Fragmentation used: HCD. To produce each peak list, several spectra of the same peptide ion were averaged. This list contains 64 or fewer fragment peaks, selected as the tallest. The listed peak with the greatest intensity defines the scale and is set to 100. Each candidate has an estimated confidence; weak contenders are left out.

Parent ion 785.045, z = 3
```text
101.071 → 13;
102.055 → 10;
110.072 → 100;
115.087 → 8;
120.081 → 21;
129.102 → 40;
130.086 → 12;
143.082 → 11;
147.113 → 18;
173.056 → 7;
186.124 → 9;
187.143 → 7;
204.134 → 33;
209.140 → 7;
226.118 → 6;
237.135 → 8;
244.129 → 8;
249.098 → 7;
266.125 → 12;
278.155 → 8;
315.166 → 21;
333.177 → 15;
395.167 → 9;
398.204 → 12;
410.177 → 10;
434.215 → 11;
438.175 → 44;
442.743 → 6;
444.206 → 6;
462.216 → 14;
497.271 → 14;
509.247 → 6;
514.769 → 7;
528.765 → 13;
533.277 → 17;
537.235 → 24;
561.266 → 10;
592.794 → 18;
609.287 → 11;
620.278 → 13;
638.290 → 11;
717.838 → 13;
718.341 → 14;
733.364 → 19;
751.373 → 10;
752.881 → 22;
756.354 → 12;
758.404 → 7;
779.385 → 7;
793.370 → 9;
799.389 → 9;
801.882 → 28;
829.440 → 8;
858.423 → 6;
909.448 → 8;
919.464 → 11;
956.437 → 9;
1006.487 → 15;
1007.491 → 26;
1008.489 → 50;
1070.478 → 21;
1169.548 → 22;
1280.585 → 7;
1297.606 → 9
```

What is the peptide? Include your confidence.
1. (+43.01)-EQHVTIPAHQVNAEFFEEGK: 99%

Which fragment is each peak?
101.07  immonium Q
102.06  immonium E
110.07  immonium H
120.08  immonium F
129.10  y1-H2O
130.09  y1-NH3
147.11  y1
173.06  b1
186.12  y2-H2O
204.13  y2
209.14  HV-CO internal
237.14  HV internal
266.13  QH internal
315.17  y3-H2O
333.18  y3
410.18  a3
434.22  PAHQ internal
438.18  b3
444.21  y4-H2O
462.22  y4
528.77  b9++
533.28  PAHQV internal
592.79  b10++
609.29  y5
620.28  b5-H2O
638.29  b5
717.84  y12++
718.34  y12++ isotope
733.36  b6-H2O
751.37  b6
756.35  y6
793.37  y14-NH3++
799.39  b14++
801.88  y14++
858.42  y15++
919.46  b8
956.44  y8
1070.48  y9
1169.55  y10
1280.59  y11-NH3
1297.61  y11

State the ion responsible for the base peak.
The identity of the m/z 110.072 peak is immonium H: the immonium ion of histidine.